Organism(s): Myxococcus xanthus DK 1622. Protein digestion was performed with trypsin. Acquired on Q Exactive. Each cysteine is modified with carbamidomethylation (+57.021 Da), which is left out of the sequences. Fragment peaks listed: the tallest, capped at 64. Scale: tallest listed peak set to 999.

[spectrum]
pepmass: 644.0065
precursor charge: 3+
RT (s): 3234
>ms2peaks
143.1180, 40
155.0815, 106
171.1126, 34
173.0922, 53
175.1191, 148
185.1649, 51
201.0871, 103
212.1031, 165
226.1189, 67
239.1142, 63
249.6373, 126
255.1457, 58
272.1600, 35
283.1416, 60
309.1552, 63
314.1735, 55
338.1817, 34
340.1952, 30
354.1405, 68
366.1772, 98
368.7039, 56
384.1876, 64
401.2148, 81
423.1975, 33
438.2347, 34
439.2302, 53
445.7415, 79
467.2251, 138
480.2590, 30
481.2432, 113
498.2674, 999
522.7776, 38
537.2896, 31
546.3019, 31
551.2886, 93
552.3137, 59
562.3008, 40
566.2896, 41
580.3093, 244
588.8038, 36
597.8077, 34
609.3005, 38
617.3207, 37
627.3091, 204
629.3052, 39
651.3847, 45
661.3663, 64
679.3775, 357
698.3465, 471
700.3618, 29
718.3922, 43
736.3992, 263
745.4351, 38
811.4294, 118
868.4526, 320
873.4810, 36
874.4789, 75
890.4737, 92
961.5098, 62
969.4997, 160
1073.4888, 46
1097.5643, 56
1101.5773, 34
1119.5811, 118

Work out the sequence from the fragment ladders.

Precursor neutral mass is 1928.998 Da (m/z 644.0065, charge state 3+).

Stepping through the y ions from the C-terminus, beginning from water plus a proton (19.018):
y1 175.1191: +156.1013 = R
y3 401.2148: +226.0957 = a gap, perhaps E + P
y4 498.2674: +97.0526 = P
y5 627.3091: +129.0417 = E
y6 698.3465: +71.0374 = A
y7 811.4294: +113.0829 = L/I
y8 868.4526: +57.0232 = G
y9 969.4997: +101.0471 = T
y? 1097.5643: +128.0646 = a gap, perhaps Q, or A + G
Going from the last y ion to the whole peptide (MH+): 832.44 = residues not identified by this step

The b series goes from the N-terminus, and its starting value is a proton (1.007):
b2 239.1142: +238.1069 = a gap, perhaps H + T
b3 354.1405: +115.0263 = D
b4 467.2251: +113.0846 = L/I
b5 580.3093: +113.0842 = L/I
b6 679.3775: +99.0682 = V
b7 736.3992: +57.0217 = G
b9 890.4737: +154.0745 = a gap, perhaps G + P
b10 961.5098: +71.0361 = A
b12 1119.5811: +158.0713 = a gap, perhaps A + S, or G + T

Joining the ladders at b 736.3992 and y 1097.5643: 97.05 = P
Joining the ladders at b 890.4737 and y 1097.5643: 57.03 = G

So far the sequence reads {238.1069}DLLVGPGATGLAEP{226.0957}R, with masses in place of the unread parts. Each L may be isoleucine.

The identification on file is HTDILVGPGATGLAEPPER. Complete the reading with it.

- HT: calculated 238.107, observed 238.1069
- PE: calculated 226.095, observed 226.0957
Total: 1928.996 Da calculated, 1928.998 Da from the precursor.

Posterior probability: 0.99
Matched peaks:
  175.1191 y1+
  401.2148 y3+
  498.2674 y4+
  249.6373 y4++
  627.3091 y5+
  698.3465 y6+
  811.4294 y7+
  868.4526 y8+
  969.4997 y9+
  1097.5643 y11+
  597.8077 y12++
  239.1142 b2+
  354.1405 b3+
  467.2251 b4+
  580.3093 b5+
  679.3775 b6+
  340.1952 b6++
  736.3992 b7+
  368.7039 b7++
  890.4737 b9+
  445.7415 b9++
  961.5098 b10+
  1119.5811 b12+
  384.1876 y3-NH3+
  480.2590 y4-H2O+
  481.2432 y4-NH3+
  609.3005 y5-H2O+
  588.8038 y12-H2O++
  617.3207 y13-H2O++
  562.3008 b5-H2O+
  661.3663 b6-H2O+
  718.3922 b7-H2O+
  522.7776 b11-H2O++
  1101.5773 b12-H2O+
  551.2886 b12-H2O++
  439.2302 a4+
  552.3137 a5+
  651.3847 a6+
  143.1180 int(GL-CO)
  155.0815 int(GP)
  171.1126 int(GL)
  173.0922 int(AT)
  201.0871 int(AE)
  212.1031 int(GPG)
  226.1189 int(PGA)
  272.1600 int(TGL)
  283.1416 int(GPGA)
  314.1735 int(LAE)